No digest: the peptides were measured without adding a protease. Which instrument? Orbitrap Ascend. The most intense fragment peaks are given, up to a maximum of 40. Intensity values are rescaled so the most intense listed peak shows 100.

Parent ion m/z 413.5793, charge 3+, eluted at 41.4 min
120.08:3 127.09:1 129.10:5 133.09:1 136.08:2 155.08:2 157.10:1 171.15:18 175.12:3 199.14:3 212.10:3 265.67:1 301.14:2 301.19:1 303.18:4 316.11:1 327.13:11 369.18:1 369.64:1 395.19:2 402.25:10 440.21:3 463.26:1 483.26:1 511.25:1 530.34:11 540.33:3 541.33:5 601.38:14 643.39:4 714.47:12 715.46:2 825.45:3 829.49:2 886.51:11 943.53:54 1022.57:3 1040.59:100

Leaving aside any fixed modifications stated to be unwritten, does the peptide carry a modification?
No modification to report.

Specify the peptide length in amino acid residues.
12 residues long.

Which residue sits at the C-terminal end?
Arginine (R)

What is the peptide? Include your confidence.
VVPGGDLAKVQR, secure

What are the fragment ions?
m/z 1040.59: y10
m/z 943.53: y9
m/z 171.15: a2
m/z 601.38: y5
m/z 714.47: y6
m/z 327.13: internal-PGGD
m/z 886.51: y8
m/z 530.34: y4
m/z 402.25: y3
m/z 303.18: y2
m/z 175.12: y1
m/z 440.21: internal-PGGDL
m/z 199.14: b2
m/z 212.10: internal-PGG
m/z 155.08: internal-PG
m/z 829.49: y7
m/z 265.67: y4²⁺
m/z 511.25: internal-PGGDLA
m/z 127.09: internal-PG-CO
m/z 463.26: y9-H2O²⁺
m/z 301.19: y5²⁺

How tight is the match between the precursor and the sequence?
Error in ppm: +1.5 (calculated m/z 413.5787).

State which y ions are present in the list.
y1, y2, y3, y4, y5, y6, y7, y8, y9 and y10.